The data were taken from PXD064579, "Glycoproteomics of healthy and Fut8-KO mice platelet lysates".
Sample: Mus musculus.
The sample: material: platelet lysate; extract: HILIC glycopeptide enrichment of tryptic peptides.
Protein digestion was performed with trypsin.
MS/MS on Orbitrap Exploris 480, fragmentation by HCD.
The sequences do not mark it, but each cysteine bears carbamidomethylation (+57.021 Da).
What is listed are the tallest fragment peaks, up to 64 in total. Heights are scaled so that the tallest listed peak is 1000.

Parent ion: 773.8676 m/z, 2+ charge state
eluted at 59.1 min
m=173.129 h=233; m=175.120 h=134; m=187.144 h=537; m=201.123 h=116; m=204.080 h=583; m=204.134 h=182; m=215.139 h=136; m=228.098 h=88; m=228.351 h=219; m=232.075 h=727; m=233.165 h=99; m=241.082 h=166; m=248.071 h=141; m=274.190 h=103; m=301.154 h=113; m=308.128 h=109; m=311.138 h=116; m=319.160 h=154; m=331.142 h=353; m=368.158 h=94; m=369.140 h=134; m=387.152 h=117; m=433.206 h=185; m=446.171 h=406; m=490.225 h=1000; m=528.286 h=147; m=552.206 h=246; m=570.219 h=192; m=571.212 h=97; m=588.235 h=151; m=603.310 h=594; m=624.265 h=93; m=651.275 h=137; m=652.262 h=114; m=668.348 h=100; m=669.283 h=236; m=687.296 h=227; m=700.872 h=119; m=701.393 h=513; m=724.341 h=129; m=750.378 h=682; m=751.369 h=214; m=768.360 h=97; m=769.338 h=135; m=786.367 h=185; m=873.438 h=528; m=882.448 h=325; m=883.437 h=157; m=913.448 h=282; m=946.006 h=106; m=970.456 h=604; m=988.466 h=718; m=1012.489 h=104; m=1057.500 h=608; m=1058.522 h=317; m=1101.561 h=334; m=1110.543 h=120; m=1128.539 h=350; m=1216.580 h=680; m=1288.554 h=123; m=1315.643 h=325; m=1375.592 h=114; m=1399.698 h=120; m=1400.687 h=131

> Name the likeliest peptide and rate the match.
CAVDIDGDGILNER
Confidence in the match: 90%

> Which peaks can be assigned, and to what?
232.075 b2, 988.466 y9, 1216.580 y11, 970.456 y9-H2O, 204.080 a2, 873.438 y8, 701.393 y6, 446.171 b4, 331.142 b3, 1101.561 y10, 1315.643 y12, 175.120 y1